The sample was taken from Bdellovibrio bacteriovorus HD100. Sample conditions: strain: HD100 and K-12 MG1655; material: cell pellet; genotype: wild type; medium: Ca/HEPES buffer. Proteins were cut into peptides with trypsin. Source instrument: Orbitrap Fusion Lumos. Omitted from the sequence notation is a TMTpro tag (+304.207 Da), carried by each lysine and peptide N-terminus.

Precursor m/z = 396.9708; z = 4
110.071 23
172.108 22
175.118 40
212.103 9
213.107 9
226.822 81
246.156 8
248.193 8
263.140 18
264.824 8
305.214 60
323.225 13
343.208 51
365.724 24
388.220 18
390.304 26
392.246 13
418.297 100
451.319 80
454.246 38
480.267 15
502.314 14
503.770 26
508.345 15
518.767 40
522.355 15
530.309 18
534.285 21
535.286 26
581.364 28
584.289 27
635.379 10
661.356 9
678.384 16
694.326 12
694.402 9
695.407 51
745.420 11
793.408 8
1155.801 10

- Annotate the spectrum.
  175.118 = y1 +R, 246.156 = y2 +A, 343.208 = y3 +P, 172.108 = y3(2+), 480.267 = y4 +H, 264.824 = y7(3+) +GRV, 454.246 = y8(2+) +D, 518.767 = y9(2+) +E, 584.289 = y10(2+) +M, 418.297 = b1 +L, 678.384 = b3 +ME, 793.408 = b4 +D, 503.770 = b6(2+) +GR, 388.220 = y7-NH3(2+), 661.356 = b9-H2O(2+), 390.304 = a1, 110.071 = imm(H), 305.214 = intact tag

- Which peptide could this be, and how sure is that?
  LMEDGRVHPAR - 0.99

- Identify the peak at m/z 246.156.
  m/z 246.156 is due to y2, that is, the last 2 residues (AR), charge 1+.

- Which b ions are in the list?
  b1, b3, b4 and b6.

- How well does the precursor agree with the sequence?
  Theoretical m/z 396.9704; mass error +0.9 ppm.